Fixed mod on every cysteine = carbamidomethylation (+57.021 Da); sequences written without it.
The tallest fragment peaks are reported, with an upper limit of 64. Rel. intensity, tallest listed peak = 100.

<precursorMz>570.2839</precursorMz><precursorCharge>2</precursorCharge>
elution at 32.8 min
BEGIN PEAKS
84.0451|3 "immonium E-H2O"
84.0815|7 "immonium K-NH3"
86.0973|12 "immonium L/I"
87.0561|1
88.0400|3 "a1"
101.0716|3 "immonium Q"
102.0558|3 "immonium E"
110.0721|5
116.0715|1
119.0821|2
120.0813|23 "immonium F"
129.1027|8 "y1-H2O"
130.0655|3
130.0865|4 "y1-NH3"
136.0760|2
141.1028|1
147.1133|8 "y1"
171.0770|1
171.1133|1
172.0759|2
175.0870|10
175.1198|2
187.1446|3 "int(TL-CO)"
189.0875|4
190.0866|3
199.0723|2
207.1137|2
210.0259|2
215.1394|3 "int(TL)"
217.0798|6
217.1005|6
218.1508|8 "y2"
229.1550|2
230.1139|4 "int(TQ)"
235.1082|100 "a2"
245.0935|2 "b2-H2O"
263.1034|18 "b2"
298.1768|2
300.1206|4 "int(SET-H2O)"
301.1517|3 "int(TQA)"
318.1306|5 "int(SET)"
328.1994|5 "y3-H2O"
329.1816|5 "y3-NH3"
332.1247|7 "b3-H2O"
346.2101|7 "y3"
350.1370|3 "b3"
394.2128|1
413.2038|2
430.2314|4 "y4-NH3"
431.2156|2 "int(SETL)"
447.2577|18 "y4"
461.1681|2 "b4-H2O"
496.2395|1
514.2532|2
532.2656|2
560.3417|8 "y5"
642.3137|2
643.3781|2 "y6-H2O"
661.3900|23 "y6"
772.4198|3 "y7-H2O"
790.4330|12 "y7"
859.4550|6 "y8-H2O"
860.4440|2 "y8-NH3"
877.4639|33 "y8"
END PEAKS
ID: DFSETLTQAK
Conf.: near certain, 99%
Competing matches: -
Monoisotopic mass: 1138.5506 Da | Share of listed intensity explained: 84% | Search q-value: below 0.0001 | Protein match: Endoplasmic reticulum chaperone BIP (FUG_LOCUS188013, A0A2H3FCH4) | Measured neutral mass: 1138.553 Da | Residues whose order the peaks leave open: D1-F2

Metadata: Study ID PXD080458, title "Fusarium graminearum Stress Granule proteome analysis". This sample is of Fusarium graminearum origin. The study characterises heat shock-induced stress granule-like structures in the wheat pathogen Fusarium graminearum, using purification followed by RNA-seq and proteomics. Proteins in the stress granule-enriched fraction were compared with whole-cell lysate under heat shock to find putative stress granule components, such as the mRNA export factor FgYra1. Experimental condition: extract: stress granule-enriched fraction. enzyme=trypsin. Acquired on Q Exactive.